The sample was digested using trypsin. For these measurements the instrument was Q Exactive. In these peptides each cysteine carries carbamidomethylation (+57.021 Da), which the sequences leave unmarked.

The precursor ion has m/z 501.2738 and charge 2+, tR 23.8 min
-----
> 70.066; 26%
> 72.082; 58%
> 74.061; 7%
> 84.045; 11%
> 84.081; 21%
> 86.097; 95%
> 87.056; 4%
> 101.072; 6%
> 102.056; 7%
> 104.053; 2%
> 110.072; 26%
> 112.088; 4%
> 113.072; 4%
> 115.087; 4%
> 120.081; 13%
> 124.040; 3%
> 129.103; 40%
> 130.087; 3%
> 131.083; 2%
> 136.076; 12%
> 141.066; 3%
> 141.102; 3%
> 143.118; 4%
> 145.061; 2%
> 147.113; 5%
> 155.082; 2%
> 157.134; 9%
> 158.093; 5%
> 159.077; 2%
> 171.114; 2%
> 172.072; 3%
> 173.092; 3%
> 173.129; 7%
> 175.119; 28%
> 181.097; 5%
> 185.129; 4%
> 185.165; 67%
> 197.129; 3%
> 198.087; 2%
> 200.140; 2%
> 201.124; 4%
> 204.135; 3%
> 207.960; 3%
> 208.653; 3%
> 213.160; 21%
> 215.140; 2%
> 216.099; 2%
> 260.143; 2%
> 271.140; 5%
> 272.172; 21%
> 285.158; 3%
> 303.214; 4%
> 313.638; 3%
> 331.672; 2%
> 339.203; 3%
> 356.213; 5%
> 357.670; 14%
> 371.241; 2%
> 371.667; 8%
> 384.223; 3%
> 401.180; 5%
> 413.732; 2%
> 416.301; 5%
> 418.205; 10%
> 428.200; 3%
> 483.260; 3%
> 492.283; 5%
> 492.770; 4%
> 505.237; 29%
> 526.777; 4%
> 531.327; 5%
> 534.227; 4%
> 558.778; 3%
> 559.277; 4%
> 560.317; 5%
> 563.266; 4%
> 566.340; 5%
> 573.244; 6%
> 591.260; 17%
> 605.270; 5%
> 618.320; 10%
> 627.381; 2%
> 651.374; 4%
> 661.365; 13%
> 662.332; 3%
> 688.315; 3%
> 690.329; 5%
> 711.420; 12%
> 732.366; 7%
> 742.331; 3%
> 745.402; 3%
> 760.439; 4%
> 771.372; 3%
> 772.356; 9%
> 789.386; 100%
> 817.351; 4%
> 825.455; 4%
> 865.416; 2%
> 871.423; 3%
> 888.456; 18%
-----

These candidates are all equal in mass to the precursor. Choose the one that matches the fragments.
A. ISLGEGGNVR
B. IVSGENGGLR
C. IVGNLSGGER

The peptide is IVGNLSGGER (C). For the b and y ions, the match counts are 3 for A, 4 for B and 9 for C.

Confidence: 99%
Peak assignments: 175.119 (y1 +R); 418.205 (y4 +GGE); 505.237 (y5 +S); 618.320 (y6 +L); 732.366 (y7 +N); 789.386 (y8 +G); 888.456 (y9 +V); 213.160 (b2 +IV); 384.223 (b4 +GN); 158.093 (y1-NH3); 401.180 (y4-NH3); 771.372 (y8-H2O); 772.356 (y8-NH3); 871.423 (y9-NH3); 185.165 (a2); 145.061 (internal-SG); 172.072 (internal-GN); 173.129 (internal-LS-CO); 201.124 (internal-LS); 271.140 (internal-VGN); 285.158 (internal-GNL); 72.082 (imm(V)); 84.045 (imm(E-H2O)); 86.097 (imm(L/I)); 87.056 (imm(N)); 102.056 (imm(E)); 112.088 (imm(R-NH3))